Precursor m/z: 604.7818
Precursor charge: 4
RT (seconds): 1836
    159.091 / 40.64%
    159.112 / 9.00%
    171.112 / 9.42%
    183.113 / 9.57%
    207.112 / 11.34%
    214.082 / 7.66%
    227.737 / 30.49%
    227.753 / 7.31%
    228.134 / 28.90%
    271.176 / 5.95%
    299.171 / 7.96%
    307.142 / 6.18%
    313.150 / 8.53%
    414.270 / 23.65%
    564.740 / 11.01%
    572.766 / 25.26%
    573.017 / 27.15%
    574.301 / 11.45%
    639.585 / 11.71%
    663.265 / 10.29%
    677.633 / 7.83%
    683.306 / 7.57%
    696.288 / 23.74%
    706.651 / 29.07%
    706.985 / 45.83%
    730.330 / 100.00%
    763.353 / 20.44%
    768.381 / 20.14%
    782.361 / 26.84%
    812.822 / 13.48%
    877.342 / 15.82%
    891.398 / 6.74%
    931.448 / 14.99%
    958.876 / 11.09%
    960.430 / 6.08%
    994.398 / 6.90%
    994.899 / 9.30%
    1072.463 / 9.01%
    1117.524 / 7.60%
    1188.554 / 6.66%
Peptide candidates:
#1 AGVAAQHSQC[+57.0215]FAAWYGHC[+57.0215]PGLK (confidence 0.99)
Molecular formula: C107H154N32O29S2
Monoisotopic mass: 2415.1001 Da
Precursor error: -0.8 ppm
Backbone bonds with an ion: 12 of 21
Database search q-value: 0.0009
Neutral mass: 2415.098 Da
Termini: one end was not made by the enzyme
Order taken from the database: A5-H7, S8-A12, G16-H17, G20-K22
Ions assigned: 159.09 (immonium W), 159.11 (y_3++), 171.11 (int VA), 228.13 (b_3+), 271.18 (a_4+), 299.17 (b_4+), 414.27 (y_4+), 572.77 (y_20++++), 573.02 (y_20++++ iso1), 574.30 (y_5+), 706.65 (y_18+++), 706.99 (y_18+++ iso1), 730.33 (y_19+++), 763.35 (y_20+++), 768.38 (y_7+), 782.36 (y_21+++), 891.40 (y_15++), 931.45 (y_8+), 1117.52 (y_9+), 1188.55 (y_10+)

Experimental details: Peptides were produced with trypsin as the protease. Fragmentation mode: HCD.